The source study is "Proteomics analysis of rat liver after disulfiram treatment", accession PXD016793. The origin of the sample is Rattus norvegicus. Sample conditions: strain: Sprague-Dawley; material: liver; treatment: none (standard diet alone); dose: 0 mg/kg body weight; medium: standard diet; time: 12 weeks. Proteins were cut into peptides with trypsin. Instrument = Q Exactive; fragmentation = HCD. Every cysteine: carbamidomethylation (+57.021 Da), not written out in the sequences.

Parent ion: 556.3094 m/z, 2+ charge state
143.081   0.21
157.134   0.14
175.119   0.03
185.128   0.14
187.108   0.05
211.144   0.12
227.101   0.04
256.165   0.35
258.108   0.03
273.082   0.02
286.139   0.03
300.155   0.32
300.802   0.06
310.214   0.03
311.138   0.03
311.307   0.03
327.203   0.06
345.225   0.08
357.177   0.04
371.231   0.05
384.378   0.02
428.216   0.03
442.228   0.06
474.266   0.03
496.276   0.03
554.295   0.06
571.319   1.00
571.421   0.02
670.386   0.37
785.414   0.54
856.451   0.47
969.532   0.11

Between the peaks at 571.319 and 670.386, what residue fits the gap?
Observed difference: 99.067. Matching residue: valine (V). Residue mass: 99.068.

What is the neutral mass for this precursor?
The value is 1110.604 Da, the product of (m/z − 1.00728) and 2.

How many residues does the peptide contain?
11 amino acid residues.

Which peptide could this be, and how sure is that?
AALADVPELGR
Estimated confidence: 0.99

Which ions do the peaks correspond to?
175.12: y1
345.23: y3
474.27: y4
571.32: y5
670.39: y6
785.41: y7
856.45: y8
969.53: y9
143.08: b2
256.17: b3
327.20: b4
442.23: b5
554.30: y5-NH3
157.13: AL-CO internal
185.13: AL internal
227.10: PE internal
286.14: ADV internal
300.16: LAD internal

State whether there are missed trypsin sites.
Zero missed sites.

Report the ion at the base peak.
Peak at m/z 571.319, assigned y5: the last 5 residues (PELGR), charge 1+.

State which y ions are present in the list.
y1, y3, y4, y5, y6, y7, y8 and y9.